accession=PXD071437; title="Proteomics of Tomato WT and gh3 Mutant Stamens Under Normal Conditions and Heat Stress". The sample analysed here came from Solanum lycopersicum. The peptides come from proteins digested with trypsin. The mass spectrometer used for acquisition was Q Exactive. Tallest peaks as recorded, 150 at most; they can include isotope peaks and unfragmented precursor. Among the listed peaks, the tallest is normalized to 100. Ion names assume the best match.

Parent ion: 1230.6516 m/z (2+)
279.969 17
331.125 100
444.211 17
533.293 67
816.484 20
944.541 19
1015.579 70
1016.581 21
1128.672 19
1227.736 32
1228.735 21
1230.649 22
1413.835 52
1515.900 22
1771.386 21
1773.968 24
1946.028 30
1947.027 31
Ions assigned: 533.293 y5; 816.484 y8; 944.541 y9; 1015.579 y10; 1128.672 y11; 1227.736 y12; 1413.835 y14; 1946.028 y20; 331.125 b3; 444.211 b4; 1230.649 prec(2+); 1016.581 y10 isotope; 1228.735 y12 isotope; 1947.027 y20 isotope
Putative IDs:
  TNDLAGDGTTTSVVLAQGLITEGVK - good, 90%
Mods: none; Formula: C104H178N28O40; Theoretical neutral mass: 2459.2755 Da; Mass error: +5.3 ppm; Matched intensity: 86%; Bonds covered: 10 of 24; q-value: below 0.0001; Protein match: RuBisCO large subunit-binding protein subunit beta, chloroplastic (A0A3Q7FWZ9); Residues: 150-174; Stretches of unproven order: T1-D3, G6-T11, S12-V13, G18-I20, T21-K25